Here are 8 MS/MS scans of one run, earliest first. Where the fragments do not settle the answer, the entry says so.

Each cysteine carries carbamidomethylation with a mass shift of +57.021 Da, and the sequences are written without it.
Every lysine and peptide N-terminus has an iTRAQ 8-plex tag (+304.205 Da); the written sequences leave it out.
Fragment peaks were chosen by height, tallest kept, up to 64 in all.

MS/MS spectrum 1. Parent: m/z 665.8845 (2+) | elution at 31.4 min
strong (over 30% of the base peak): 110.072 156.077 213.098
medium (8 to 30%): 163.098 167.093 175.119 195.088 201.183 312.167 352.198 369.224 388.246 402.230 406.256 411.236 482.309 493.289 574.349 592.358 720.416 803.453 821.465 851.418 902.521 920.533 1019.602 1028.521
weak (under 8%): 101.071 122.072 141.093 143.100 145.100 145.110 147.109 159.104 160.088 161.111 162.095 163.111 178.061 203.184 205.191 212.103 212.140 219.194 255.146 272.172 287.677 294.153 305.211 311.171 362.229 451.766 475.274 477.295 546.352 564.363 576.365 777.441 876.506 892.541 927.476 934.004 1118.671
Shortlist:
* TSVQTVVVGH: 99%
Precursor mass error: -1.1 ppm
From protein: Basement membrane-specific heparan sulfate proteoglycan core protein (HSPG2, P98160)
Fragment ions: 156.077 -> y1, 110.072 -> Imm-H, 213.098 -> y2, 803.453 -> b5-H2O, 821.465 -> b5, 720.416 -> b4, 195.088 -> y2-H2O, 312.167 -> y3, 920.533 -> b6, 592.358 -> b3, 411.236 -> y4, 902.521 -> b6-H2O, 493.289 -> b2, 406.256 -> b1, 1019.602 -> b7, 574.349 -> b3-H2O, 475.274 -> b2-H2O, 564.363 -> a3, 305.211 -> intact tag, 892.541 -> a6, 1118.671 -> b8, 101.071 -> Imm-Q, 294.153 -> y3-H2O

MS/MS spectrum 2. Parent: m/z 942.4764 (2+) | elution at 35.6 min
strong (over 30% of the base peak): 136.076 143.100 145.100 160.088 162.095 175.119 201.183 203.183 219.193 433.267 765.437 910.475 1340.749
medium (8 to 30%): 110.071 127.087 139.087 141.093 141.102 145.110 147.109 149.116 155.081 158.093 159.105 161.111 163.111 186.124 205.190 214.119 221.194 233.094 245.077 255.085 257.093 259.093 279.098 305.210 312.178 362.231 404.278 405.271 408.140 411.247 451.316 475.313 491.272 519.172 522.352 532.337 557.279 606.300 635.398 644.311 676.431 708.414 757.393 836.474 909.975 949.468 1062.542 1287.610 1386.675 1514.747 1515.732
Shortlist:
* QVCEQLISGQM[+15.9949]NR selected as M+1: 55%
* something else: 45%
Fragment ions: 433.267 -> b1, 175.119 -> y1, 910.475 -> p-CH4SO++ isotope, 644.311 -> y6-CH4SO, 909.975 -> p-CH4SO++, 305.210 -> intact tag, 532.337 -> b2, 1287.610 -> y11-CH4SO, 1386.675 -> y12-CH4SO, 949.468 -> b5, 1062.542 -> b6, 405.271 -> a1, 757.393 -> y7-CH4SO, 158.093 -> y1-NH3, 557.279 -> y5-CH4SO

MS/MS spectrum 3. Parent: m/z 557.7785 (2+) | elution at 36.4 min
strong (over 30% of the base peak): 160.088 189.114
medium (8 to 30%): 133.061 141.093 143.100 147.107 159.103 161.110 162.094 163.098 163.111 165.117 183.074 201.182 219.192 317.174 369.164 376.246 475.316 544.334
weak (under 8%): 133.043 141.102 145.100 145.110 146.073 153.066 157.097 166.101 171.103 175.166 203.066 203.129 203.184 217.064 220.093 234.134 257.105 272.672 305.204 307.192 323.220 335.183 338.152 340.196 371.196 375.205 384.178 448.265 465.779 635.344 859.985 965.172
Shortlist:
* AVCM[+15.9949]LSN: 55%
* something else: 45%
Fragment ions: 376.246 -> b1, 475.316 -> b2, 133.061 -> y1, 203.066 -> y2-NH3, 635.344 -> b3, 220.093 -> y2, 133.043 -> Imm-C(cam)

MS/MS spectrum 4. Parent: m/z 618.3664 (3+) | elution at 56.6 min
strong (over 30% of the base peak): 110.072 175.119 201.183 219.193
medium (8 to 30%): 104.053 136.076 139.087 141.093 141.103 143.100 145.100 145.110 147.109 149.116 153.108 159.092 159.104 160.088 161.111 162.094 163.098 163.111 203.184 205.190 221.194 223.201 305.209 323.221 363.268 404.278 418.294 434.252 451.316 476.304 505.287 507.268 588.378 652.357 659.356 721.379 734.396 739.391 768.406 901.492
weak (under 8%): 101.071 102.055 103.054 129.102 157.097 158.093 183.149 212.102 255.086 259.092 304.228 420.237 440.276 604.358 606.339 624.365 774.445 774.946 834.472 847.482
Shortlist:
* VKDLESLFHR selected as M+1: 35%
* something else: 65%
Fragment ions: 110.072 -> Imm-H, 175.119 -> y1, 305.209 -> intact tag, 404.278 -> b1, 476.304 -> b3++, 901.492 -> y7, 659.356 -> y5, 158.093 -> y1-NH3, 102.055 -> Imm-E

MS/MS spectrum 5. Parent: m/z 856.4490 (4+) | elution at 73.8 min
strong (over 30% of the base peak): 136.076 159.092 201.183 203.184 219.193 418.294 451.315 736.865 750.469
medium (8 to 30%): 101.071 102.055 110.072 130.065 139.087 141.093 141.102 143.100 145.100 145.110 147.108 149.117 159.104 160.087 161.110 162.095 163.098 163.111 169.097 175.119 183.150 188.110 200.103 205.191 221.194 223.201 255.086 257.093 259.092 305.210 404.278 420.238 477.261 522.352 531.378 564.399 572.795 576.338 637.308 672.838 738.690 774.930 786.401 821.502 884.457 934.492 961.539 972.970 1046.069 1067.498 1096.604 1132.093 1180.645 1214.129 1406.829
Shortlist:
* RDPDAGIDEAQVEQDAQALFQAGELK: 90%
Precursor mass error: +2.7 ppm
From protein: Annexin A5 (ANXA5, P08758)
Fragment ions: 451.315 -> y1, 750.469 -> y4, 736.865 -> b11++, 305.210 -> intact tag, 576.338 -> b2, 564.399 -> y2, 672.838 -> b10++, 572.795 -> b8++, 101.071 -> Imm-Q, 821.502 -> y5, 102.055 -> Imm-E, 786.401 -> b12++

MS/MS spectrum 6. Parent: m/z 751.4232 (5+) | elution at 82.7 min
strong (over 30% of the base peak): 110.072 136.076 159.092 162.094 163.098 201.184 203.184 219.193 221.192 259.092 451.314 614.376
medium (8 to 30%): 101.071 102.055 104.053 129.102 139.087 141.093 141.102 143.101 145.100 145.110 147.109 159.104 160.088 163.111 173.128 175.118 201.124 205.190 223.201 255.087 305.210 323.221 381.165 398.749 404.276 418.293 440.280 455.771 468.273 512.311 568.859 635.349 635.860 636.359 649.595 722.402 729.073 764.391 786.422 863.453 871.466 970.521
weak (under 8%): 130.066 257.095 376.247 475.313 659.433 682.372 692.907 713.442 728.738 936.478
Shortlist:
* AGLLHNILPSQSTDLHHSVGTELLSLVYK selected as M+2: 80%
* AGLLHNILPSQ[+0.9840]STDLHHSVGTELLSLVYK selected as M+1: 10%
A deamidated peptide is hard to tell from a heavier isotope of the unmodified one.
From protein: DNA-dependent protein kinase catalytic subunit (PRKDC, P78527)
Fragment ions for the leading candidate: 451.314 -> y1, 110.072 -> Imm-H, 136.076 -> Imm-Y, 614.376 -> y2, 455.771 -> b6++, 512.311 -> b7++, 305.210 -> intact tag, 101.071 -> Imm-Q, 102.055 -> Imm-E, 398.749 -> b5++, 568.859 -> b8++, 713.442 -> y3, 659.433 -> b4, 376.247 -> b1

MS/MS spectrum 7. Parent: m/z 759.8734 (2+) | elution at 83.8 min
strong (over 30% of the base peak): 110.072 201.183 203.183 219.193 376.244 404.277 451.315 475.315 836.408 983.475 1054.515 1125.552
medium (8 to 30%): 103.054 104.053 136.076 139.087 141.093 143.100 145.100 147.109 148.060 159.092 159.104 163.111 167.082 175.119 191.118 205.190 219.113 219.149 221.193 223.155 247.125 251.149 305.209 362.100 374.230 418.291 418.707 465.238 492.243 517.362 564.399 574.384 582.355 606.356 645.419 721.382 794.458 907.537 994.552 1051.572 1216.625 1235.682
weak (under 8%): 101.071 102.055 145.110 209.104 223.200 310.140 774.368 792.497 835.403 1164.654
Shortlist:
* AVMDDFAAFVE: 99%
Precursor mass error: -3.7 ppm
From protein: Albumin (ALB, P02768)
Fragment ions: 836.408 -> b5, 475.315 -> b2, 376.244 -> b1, 1054.515 -> b7, 983.475 -> b6, 1125.552 -> b8, 305.209 -> intact tag, 148.060 -> y1, 247.125 -> y2, 465.238 -> y4, 721.382 -> b4, 606.356 -> b3, 104.053 -> Imm-M, 362.100 -> MDD internal, 102.055 -> Imm-E

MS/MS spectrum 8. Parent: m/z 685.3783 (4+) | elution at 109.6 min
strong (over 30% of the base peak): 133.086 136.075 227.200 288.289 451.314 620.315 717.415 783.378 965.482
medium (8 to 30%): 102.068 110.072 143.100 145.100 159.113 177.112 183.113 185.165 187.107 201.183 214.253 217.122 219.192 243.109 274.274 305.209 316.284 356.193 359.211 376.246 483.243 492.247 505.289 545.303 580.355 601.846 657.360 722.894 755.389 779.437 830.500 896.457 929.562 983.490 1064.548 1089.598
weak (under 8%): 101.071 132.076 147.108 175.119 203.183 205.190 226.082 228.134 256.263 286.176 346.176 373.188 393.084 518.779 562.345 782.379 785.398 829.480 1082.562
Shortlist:
* AEDYLSVVLNQLCVLHEK: 99%
Precursor mass error: -3.4 ppm
From protein: Albumin (ALB, P02768)
Fragment ions: 620.315 -> b3, 136.075 -> Imm-Y, 783.378 -> b4, 965.482 -> b6-H2O, 451.314 -> y1, 717.415 -> y3, 580.355 -> y2, 830.500 -> y4, 356.193 -> LNQ internal, 896.457 -> b5, 243.109 -> NQ internal, 376.246 -> b1, 983.490 -> b6, 505.289 -> b2, 779.437 -> y10++, 305.209 -> intact tag, 1089.598 -> y6, 722.894 -> y9++, 1064.548 -> b7-H2O, 601.846 -> y7++, 110.072 -> Imm-H, 159.113 -> SV-CO internal, 187.107 -> SV internal, 359.211 -> y3++, 545.303 -> y6++, 657.360 -> y8-NH3++, 929.562 -> y5, 562.345 -> y2-H2O, 101.071 -> Imm-Q, 228.134 -> LN internal, 286.176 -> SVV internal, 373.188 -> LCV internal, 1082.562 -> b7

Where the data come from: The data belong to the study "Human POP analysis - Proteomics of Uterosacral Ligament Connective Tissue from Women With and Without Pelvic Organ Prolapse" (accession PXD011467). Sample: Homo sapiens. Sample conditions: material: uterosacral ligament connective tissue. The proteins were cleaved with trypsin. These spectra were measured on Q Exactive.